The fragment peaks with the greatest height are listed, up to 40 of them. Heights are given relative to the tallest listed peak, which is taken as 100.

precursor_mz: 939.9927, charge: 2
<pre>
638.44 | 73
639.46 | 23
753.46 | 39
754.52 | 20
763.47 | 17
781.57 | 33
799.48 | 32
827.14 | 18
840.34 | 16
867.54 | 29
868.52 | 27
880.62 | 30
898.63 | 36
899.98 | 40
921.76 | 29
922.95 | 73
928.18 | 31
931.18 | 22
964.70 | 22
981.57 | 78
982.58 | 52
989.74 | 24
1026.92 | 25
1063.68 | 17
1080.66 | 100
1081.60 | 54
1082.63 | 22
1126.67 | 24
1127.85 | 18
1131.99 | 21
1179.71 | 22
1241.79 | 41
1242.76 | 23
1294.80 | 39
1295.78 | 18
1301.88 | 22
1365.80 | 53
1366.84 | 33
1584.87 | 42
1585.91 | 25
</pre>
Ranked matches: {"LITSVADVVNNDPM(ox)VGSK(+4)": "confident"}
PTMs: oxidation on M14 and a SILAC label on K18; Theoretical neutral mass: 1877.9706 Da; Error: +0.1 ppm; Intensity explained: 73%; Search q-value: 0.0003; From protein: Glycogen phosphorylase, liver form (PYGL, P06737); Position in protein: 623-640; Species: Homo sapiens; Precursor neutral mass: 1877.971 Da; Order taken from the database: T3-V5, P13-V15, G16-K18
Peak annotations: 638.44 (y6); 639.46 (y6 iso1); 753.46 (y7); 754.52 (y7 iso1); 781.57 (b8-H2O); 799.48 (b8); 827.14 (y16 2+); 867.54 (y8); 880.62 (b9-H2O); 898.63 (b9); 931.18 (precursor-H2O 2+); 981.57 (y9); 982.58 (y9 iso1); 1063.68 (y10-NH3); 1080.66 (y10); 1081.60 (y10 iso1); 1126.67 (b11); 1127.85 (b11 iso1); 1179.71 (y11); 1241.79 (b12); 1242.76 (b12 iso1); 1294.80 (y12); 1295.78 (y12 iso1); 1365.80 (y13); 1366.84 (y13 iso1); 1584.87 (b15); 1585.91 (b15 iso1)

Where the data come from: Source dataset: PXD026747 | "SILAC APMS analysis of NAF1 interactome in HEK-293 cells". This one is from Homo sapiens. Affinity purification of GFP-tagged H/ACA RNP proteins (NAF1, NHP2, GAR1) from inducible HEK293 cells with SILAC labelling against control cells without the tagged protein. The aim is to map the interactome and the assembly intermediates of box H/ACA RNPs. Experimental condition: strain: Flp-In T-REx 293; material: cells; time: 3 h induction. The protease used was trypsin. Measured on LTQ Orbitrap Elite. Expect fragment mass errors of up to 0.5 m/z.